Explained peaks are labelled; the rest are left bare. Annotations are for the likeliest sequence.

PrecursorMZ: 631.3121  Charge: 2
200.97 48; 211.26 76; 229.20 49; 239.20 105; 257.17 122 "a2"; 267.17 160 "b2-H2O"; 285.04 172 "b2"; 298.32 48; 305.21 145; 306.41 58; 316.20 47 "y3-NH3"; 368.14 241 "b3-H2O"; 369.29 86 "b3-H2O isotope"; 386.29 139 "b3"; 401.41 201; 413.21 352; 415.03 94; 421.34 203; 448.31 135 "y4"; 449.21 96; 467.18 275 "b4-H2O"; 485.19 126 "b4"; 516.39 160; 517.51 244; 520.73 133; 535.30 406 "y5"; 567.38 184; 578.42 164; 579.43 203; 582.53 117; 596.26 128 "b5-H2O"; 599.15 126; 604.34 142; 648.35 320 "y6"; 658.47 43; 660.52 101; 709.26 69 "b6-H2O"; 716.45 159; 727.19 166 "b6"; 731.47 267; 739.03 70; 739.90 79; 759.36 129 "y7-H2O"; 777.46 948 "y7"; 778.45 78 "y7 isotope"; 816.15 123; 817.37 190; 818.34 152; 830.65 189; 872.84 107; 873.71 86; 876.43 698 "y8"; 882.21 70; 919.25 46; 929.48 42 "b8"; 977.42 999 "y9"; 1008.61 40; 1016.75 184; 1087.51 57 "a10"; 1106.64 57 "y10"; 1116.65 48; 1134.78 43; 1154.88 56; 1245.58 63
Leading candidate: (ac)-IETVEISDDAK
P(correct): 85%
Lower-ranked matches: another sequence or form, 15%
Modified residues: acetylation on the N-terminus
Calculated mass: 1260.6085 Da
Intensity explained: 53%
Bond coverage: 8 of 10
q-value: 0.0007
From protein: DNA-directed RNA polymerase subunit alpha (rpoA, P20429)
Protein positions: 9-19
Precursor neutral mass: 1260.610 Da
Order not shown by the fragments: D9-K11

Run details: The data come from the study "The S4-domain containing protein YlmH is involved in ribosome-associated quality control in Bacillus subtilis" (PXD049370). Taxonomy: Bacillus subtilis subsp. subtilis str. 168. Sample details: strain: 168; material: cells; medium: LB; extract: anti-FLAG affinity pull-down, in-gel tryptic digest. The proteins were cleaved with trypsin. The instrument was Q Exactive Plus. Low-resolution MS/MS; allow 0.5 m/z on fragment masses.